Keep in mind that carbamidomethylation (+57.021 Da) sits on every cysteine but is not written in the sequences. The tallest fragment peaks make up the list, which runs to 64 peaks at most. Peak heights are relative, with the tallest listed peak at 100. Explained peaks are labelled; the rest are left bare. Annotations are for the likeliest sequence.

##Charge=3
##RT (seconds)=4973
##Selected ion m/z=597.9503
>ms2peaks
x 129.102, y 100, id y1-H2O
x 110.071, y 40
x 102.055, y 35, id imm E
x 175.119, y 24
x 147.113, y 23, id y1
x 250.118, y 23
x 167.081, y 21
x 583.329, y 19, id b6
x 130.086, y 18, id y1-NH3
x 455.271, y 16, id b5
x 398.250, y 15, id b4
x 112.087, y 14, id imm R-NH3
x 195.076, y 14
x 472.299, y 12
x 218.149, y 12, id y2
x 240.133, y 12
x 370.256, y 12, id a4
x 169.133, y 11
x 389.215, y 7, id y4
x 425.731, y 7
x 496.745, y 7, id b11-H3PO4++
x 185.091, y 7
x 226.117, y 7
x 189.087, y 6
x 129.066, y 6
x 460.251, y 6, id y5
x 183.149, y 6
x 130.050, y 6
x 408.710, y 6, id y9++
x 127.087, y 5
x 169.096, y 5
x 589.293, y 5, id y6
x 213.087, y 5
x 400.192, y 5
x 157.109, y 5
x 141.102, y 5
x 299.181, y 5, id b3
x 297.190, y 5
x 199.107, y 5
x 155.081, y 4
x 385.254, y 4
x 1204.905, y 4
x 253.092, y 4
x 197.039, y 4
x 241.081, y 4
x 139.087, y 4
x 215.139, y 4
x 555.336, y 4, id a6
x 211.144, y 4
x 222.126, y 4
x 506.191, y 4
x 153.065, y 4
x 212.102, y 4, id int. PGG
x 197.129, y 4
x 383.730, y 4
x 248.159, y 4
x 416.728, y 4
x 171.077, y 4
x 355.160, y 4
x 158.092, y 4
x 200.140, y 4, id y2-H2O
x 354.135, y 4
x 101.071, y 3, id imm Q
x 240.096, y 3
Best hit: RAAVGQES(+79.97)PGGLEAGNAK
Assignment confidence: 99%
Mass error: -1.2 ppm; Share of listed intensity explained: 49%; Source protein: Sister chromatid cohesion protein PDS5 homolog A (PDS5A, Q29RF7); Organism: Homo sapiens; Neutral mass: 1790.829 Da; Order not shown by the fragments: R1-A3, E7-P9, G10-L12, G15-N16

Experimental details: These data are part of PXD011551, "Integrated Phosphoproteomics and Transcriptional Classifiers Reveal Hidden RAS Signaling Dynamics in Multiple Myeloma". The origin of the sample is Homo sapiens. The sample: health: multiple myeloma; strain: MM.1S; extract: phosphopeptide enrichment (Fe3+-IMAC). Proteins were digested with trypsin. Instrument used: Q Exactive Plus. Fragmentation used: HCD.